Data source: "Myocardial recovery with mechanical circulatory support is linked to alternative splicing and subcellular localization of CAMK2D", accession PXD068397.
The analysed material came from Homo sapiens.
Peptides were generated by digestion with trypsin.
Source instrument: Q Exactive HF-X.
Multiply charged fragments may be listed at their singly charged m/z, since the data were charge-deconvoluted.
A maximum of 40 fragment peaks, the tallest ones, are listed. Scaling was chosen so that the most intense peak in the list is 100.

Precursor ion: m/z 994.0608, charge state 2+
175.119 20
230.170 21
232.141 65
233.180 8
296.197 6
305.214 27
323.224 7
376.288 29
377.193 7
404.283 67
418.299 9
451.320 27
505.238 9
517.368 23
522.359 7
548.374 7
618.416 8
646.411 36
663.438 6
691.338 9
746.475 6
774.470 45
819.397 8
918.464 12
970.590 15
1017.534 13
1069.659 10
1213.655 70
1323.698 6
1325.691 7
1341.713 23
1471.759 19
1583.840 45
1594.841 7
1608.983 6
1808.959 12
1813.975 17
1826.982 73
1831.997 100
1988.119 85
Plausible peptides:
1) [TMTpro]-VLEQPVVVQSVGTDGR, probability 99%
Modified residues: a TMTpro tag on the N-terminus; Bond coverage: 11 of 15; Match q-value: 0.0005; From protein: Large ribosomal subunit protein mL37 (MRPL37, Q9BZE1); Position in protein: 335-350; Protein's organism: Homo sapiens; Residues the ladder does not order: P5-V6, S10-V11, G12-D14
Marked peaks:
175.119 20 y1
230.170 21 ?
232.141 65 y2
233.180 8 ?
296.197 6 PVV internal
305.214 27 tag ion
323.224 7 ?
376.288 29 a1
377.193 7 ?
404.283 67 b1
418.299 9 ?
451.320 27 ?
505.238 9 y5
517.368 23 b2
522.359 7 ?
548.374 7 ?
618.416 8 a3
646.411 36 b3
663.438 6 ?
691.338 9 y7
746.475 6 a4
774.470 45 b4
819.397 8 y8
918.464 12 y9
970.590 15 b6
1017.534 13 y10
1069.659 10 b7
1213.655 70 y12
1323.698 6 y13-H2O
1325.691 7 ?
1341.713 23 y13
1471.759 19 ?
1583.840 45 y15
1594.841 7 ?
1608.983 6 ?
1808.959 12 ?
1813.975 17 ?
1826.982 73 ?
1831.997 100 ?
1988.119 85 ?